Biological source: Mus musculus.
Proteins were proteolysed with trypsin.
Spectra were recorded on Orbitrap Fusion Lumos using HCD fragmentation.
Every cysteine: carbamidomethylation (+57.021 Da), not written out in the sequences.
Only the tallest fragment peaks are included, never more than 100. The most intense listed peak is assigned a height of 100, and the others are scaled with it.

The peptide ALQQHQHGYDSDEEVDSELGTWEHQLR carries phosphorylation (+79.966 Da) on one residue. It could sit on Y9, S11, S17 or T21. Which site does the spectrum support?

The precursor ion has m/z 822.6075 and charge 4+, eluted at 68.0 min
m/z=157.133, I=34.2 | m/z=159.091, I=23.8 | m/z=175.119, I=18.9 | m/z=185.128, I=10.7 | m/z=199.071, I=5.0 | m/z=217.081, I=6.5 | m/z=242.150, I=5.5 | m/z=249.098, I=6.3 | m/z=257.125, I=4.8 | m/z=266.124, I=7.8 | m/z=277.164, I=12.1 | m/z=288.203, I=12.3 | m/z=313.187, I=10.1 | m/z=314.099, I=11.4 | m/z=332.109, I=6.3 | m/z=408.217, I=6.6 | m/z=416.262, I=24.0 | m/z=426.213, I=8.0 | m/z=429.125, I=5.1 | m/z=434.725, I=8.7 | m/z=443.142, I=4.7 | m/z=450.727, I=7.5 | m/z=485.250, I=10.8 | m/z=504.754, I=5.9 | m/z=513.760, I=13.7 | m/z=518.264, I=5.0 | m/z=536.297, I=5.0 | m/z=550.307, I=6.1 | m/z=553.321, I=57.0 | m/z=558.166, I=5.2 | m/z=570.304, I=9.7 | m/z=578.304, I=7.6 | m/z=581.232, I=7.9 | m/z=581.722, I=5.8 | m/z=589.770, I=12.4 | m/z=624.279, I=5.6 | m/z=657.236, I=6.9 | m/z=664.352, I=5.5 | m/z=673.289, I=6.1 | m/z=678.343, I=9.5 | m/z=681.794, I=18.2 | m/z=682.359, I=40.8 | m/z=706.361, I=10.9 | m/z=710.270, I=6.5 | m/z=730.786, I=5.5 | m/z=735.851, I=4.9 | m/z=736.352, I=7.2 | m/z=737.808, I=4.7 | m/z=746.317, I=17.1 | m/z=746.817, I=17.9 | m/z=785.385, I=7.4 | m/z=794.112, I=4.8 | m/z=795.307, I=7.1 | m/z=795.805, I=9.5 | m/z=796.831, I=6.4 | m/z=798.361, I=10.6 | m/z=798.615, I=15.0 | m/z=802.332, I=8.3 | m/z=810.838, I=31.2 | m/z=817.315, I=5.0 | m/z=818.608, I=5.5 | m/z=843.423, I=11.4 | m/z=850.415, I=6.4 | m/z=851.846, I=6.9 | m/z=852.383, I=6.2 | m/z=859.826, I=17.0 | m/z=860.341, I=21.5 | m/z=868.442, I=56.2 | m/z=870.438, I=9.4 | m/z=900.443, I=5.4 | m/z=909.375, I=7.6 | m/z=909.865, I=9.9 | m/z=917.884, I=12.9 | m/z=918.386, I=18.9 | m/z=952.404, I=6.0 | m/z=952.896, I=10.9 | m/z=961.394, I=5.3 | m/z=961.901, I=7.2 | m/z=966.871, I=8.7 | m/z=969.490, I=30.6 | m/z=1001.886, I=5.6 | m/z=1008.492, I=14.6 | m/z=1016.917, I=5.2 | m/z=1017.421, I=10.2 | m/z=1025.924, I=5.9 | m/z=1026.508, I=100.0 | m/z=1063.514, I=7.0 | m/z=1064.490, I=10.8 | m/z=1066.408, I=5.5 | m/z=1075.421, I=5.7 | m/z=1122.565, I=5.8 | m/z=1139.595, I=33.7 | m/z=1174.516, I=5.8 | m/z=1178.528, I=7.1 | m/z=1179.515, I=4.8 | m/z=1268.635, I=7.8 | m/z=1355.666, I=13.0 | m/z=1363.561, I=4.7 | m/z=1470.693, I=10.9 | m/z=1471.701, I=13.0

For b10++ at 589.770, b9+ at 1063.514 and b10+ at 1178.528, S11 gives a match and placement on Y9 gives none. S11, not S17, is consistent with b14++ at 859.826, y11+ at 1355.666 and y12+ at 1470.693. Agreement with y7+ at 969.490, y8+ at 1026.508 and y9+ at 1139.595 is found for S11 but not for T21. The residue carrying it is S11: ALQQHQHGYDS[Phospho]DEEVDSELGTWEHQLR.

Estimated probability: 99%
Marked peaks: 1026.508 = y8+ | 553.321 = y4+ | 868.442 = y6+ | 682.359 = y5+ | 157.133 = a2+ | 1139.595 = y9+ | 810.838 = b14-H3PO4++ | 969.490 = y7+ | 416.262 = y3+ | 159.091 = W immonium | 175.119 = y1+ | 918.386 = b16-H3PO4++ isotope | 681.794 = b12-H3PO4++ | 746.817 = b13-H3PO4++ isotope | 746.317 = b13-H3PO4++ | 859.826 = b14++ | 1008.492 = y8-H2O+ | 513.760 = y8++ | 1471.701 = y12+ isotope | 1355.666 = y11+ | 917.884 = b16-H3PO4++ | 589.770 = b10++ | 288.203 = y2+ | 277.164 = y4++ | 843.423 = b7+ | 314.099 = internal DSE-H2O | 1470.693 = y12+ | 706.361 = b6+ | 485.250 = y7++ | 185.128 = b2+ | 313.187 = b3+ | 570.304 = y9++ | 795.805 = b13++ isotope | 678.343 = y11++ | 434.725 = y6++ | 966.871 = b16++ | 426.213 = y6-NH3++ | 1268.635 = y10+ | 266.124 = internal QH | 578.304 = b5+ | 450.727 = b8++ | 785.385 = y13++ | 736.352 = y12++ isotope | 961.901 = b17-H3PO4++ isotope | 795.307 = b13++ | 1178.528 = b10+ | 1063.514 = b9+ | 217.081 = internal SE | 332.109 = internal DSE | 550.307 = a5+ | 504.754 = y8-H2O++ | 1025.924 = b18-H3PO4++ | 1122.565 = y9-NH3+ | 624.279 = b11-H3PO4++ | 1001.886 = b17-NH3++ | 664.352 = y5-H2O+ | 242.150 = internal LQ | 1066.408 = b18-NH3++ | 730.786 = b12++ | 900.443 = b8+ | 961.394 = b17-H3PO4++ | 199.071 = internal SE-H2O | 536.297 = y4-NH3+ | 735.851 = y12++ | 257.125 = internal QQ